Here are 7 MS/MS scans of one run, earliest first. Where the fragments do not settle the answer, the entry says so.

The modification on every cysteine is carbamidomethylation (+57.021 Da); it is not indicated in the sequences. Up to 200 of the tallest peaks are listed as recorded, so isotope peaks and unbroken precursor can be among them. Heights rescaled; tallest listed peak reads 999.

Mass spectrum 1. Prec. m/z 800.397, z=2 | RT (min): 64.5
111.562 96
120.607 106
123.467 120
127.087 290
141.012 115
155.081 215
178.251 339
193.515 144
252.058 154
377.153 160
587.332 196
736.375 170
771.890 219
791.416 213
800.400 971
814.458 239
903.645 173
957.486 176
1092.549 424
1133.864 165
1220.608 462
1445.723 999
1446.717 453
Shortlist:
#1 GPPQQYN(+0.98)QVAQGGVR (0.90)
PTMs: deamidation on N7
Calculated monoisotopic mass: 1598.7801 Da
Cleavages seen: 6 of 14
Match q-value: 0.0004
Marked peaks:
  127.087 a2+
  155.081 b2+
  587.332 y6+
  771.890 y14++
  800.400 parent++
  814.458 y8+
  1092.549 y10+
  1220.608 y11+
  1445.723 y13+
  1446.717 y13+ iso1

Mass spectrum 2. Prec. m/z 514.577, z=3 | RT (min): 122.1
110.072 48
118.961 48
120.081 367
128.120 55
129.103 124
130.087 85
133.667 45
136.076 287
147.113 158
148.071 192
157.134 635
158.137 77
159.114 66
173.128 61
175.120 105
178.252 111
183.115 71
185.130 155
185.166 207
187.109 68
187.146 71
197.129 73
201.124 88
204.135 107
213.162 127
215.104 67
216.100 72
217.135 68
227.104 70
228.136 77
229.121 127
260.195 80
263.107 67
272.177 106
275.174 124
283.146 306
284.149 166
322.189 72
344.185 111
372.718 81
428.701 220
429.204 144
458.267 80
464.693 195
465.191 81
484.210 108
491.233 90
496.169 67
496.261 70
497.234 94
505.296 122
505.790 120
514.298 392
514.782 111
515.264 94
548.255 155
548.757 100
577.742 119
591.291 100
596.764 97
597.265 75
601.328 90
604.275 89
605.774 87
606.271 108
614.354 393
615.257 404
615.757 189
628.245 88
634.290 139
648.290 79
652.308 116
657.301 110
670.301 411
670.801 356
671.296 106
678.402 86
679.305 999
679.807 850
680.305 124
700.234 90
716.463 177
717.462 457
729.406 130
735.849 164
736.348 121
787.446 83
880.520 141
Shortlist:
#1 AIFDNITDPELAGK plus a calcium ion in place of two protons (+37.947 Da), site not determined (0.90)
Source protein: Probable arginine kinase F46H5.3 (F46H5.3, Q10454)
Protein positions: 194-207
Species: Caenorhabditis elegans
Marked peaks:
  120.081 immonium F
  129.103 y1-H2O+
  130.087 y1-NH3+
  147.113 y1+
  157.134 a2+
  158.137 a2+ iso1
  185.130 b2+
  187.109 y2-NH3+
  204.135 y2+
  275.174 y3+
  491.233 y9++
  548.255 y10++
  548.757 y10++ iso1
  596.764 y11-H2O++
  597.265 y11-H2O++ iso1
  605.774 y11++
  606.271 y11++ iso1
  614.354 y6+
  670.301 y12-H2O++
  670.801 y12-H2O++ iso1
  671.296 y12-H2O++ iso2
  679.305 y12++
  679.807 y12++ iso1
  680.305 y12++ iso2
  735.849 y13++
  736.348 y13++ iso1

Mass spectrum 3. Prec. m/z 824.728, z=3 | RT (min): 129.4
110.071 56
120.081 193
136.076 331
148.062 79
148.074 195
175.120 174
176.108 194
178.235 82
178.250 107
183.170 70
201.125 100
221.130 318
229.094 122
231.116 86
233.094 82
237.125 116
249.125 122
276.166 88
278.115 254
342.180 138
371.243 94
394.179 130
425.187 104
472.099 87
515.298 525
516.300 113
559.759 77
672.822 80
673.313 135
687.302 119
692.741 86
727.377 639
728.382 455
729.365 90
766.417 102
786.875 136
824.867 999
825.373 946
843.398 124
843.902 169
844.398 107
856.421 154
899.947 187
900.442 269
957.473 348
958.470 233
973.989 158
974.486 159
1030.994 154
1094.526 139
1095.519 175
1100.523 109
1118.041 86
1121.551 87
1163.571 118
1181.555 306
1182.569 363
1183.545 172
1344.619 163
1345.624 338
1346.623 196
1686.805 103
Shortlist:
#1 FTYNFINNLYSHTEPDGSPVR selected as M+1 (0.90)
PTMs: none
Calculated monoisotopic mass: 2470.1553 Da
Cleavages seen: 14 of 20
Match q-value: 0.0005
Source protein: PAW domain-containing protein (CELE_Y50D4B.4, A0A0K3ASH9)
Protein positions: 640-660
Species: Caenorhabditis elegans
Marked peaks:
  110.071 immonium H
  120.081 immonium F
  136.076 immonium Y
  175.120 y1+
  221.130 a2+
  229.094 int NN
  231.116 b2-H2O+
  249.125 b2+
  278.115 int YN
  342.180 int INN
  371.243 y3+
  394.179 b3-H2O+
  425.187 int YNF
  515.298 y5+
  516.300 y5+ iso1
  672.822 y12++
  673.313 b5+
  727.377 y7+
  728.382 y7+ iso1
  729.365 y13++
  843.398 y15++
  843.902 y15++ iso1
  844.398 y15++ iso2
  856.421 y8+
  899.947 y16++
  900.442 b7+
  957.473 y9+
  958.470 y9+ iso1
  1094.526 y10+
  1163.571 y11-H2O+
  1181.555 y11+
  1344.619 y12+
  1345.624 y12+ iso1
  1346.623 y12+ iso2

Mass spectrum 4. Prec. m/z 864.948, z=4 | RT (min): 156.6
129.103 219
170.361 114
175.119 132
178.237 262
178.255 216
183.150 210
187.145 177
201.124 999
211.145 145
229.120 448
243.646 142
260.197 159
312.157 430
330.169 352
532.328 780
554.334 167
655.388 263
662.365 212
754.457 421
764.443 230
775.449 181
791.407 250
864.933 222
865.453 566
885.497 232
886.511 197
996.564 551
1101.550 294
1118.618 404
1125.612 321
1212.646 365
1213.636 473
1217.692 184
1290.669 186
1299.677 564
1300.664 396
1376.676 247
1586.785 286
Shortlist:
#1 DLTIGYDNSKPDNKPVLPLSTSSEMVTFFLK (0.90)
PTMs: none
Calculated monoisotopic mass: 3455.7534 Da
Cleavages seen: 10 of 30
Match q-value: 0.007
Source protein: Phosphoglucomutase-2 (pgm-2, O45934)
Protein positions: 502-532
Species: Caenorhabditis elegans
Marked peaks:
  129.103 y1-H2O+
  201.124 a2+
  229.120 b2+
  260.197 y2+
  312.157 b3-H2O+
  330.169 b3+
  554.334 y4+
  655.388 y5+
  754.457 y6+
  885.497 y7+
  1101.550 y9+
  1213.636 b23-NH3++
  1376.676 y12+
  1586.785 y14+

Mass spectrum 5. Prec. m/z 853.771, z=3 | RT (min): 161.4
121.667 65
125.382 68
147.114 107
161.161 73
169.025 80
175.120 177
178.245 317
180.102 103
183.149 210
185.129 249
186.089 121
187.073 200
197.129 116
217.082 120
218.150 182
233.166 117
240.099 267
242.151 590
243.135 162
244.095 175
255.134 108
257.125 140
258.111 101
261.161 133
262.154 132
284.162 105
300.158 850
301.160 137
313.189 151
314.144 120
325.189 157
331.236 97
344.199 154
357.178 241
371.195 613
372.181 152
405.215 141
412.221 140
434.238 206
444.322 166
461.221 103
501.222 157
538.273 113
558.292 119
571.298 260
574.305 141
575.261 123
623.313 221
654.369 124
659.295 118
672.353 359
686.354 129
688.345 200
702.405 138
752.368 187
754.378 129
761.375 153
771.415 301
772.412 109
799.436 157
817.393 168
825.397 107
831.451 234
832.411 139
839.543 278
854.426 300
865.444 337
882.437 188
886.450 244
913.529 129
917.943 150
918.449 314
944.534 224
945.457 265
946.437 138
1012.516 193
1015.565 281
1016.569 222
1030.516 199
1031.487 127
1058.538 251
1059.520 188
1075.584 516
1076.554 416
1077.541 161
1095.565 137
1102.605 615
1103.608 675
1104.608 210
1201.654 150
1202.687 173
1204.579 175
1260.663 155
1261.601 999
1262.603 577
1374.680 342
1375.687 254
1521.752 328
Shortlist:
#1 DALALQIANQFIGQW(+3.99)DVTHATSR (0.85)
PTMs: oxidation to kynurenine on W15
Calculated monoisotopic mass: 2558.2877 Da
Cleavages seen: 16 of 22
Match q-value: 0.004
Source protein: Cytochrome b-c1 complex subunit 1, mitochondrial (ucr-1, P98080)
Protein positions: 288-310
Species: Caenorhabditis elegans
Marked peaks:
  175.120 y1+
  187.073 b2+
  262.154 y2+
  300.158 b3+
  301.160 b3+ iso1
  313.189 int ALQ
  371.195 b4+
  434.238 y4+
  461.221 int ANQF
  571.298 y5+
  672.353 y6+
  752.368 y13-H2O++
  761.375 y13++
  771.415 y7+
  772.412 y7+ iso1
  882.437 y15++
  886.450 y8+
  917.943 y16++
  918.449 y16++ iso1
  1204.579 y10+
  1261.601 y11+
  1262.603 y11+ iso1
  1374.680 y12+
  1375.687 y12+ iso1
  1521.752 y13+

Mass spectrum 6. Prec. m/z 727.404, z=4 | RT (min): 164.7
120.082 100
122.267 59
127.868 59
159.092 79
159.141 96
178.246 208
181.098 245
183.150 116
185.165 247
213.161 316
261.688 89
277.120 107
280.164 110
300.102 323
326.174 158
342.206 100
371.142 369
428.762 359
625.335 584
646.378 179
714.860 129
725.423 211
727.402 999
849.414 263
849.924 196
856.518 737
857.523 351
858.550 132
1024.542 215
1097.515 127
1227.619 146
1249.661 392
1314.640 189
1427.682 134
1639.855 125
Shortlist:
#1 IVISNAFIDLHEASELPTVPIDLASKL selected as M+1 (0.60)
Marked peaks:
  120.082 immonium F
  185.165 a2+
  213.161 b2+
  326.174 int PID
  342.206 int IDL
  428.762 y8++
  646.378 y6+
  856.518 y8+
  857.523 y8+ iso1
  1024.542 y19++
  1639.855 b15+

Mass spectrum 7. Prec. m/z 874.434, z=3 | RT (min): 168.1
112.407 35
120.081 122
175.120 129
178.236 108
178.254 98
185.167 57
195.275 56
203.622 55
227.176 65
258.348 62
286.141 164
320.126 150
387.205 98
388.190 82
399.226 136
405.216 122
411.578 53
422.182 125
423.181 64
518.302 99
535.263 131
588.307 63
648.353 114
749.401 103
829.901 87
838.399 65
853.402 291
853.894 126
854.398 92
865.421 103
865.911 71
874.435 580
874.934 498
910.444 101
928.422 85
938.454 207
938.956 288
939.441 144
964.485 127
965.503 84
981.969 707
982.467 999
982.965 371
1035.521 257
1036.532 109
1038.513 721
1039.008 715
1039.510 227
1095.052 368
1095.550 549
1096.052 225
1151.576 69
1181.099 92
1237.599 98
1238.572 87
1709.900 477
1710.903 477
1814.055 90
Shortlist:
#1 FDGLLLSGLPTTFSDASQTLISCR plus a sodium ion in place of a proton (+21.982 Da), site not determined (0.90)
Marked peaks:
  120.081 immonium F
  175.120 y1+
  227.176 int LL
  286.141 int DGL
  320.126 b3+
  399.226 int DGLL
  422.182 y3+
  535.263 y4+
  648.353 y5+
  749.401 y6+
  853.402 y15++
  874.435 parent+++
  938.454 y17++
  938.956 y17++ iso1
  964.485 y8+
  981.969 y18++
  982.467 y18++ iso1
  982.965 y18++ iso2
  1035.521 y9+
  1036.532 y9+ iso1
  1038.513 y19++
  1039.008 y19++ iso1
  1039.510 y19++ iso2
  1095.052 y20++
  1095.550 y20++ iso1
  1096.052 y20++ iso2
  1151.576 y21++
  1237.599 y23++

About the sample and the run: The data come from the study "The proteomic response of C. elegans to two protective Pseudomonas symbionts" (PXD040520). This one is from Caenorhabditis elegans. Recorded for this sample: material: whole body; genotype: wild type; treatment: Pseudomonas lurida MYb11; time: 12 h post L4 (young adult); medium: peptone-free medium plates. Digestion: trypsin. MS2 spectra: HCD, acquired on Orbitrap Fusion Lumos.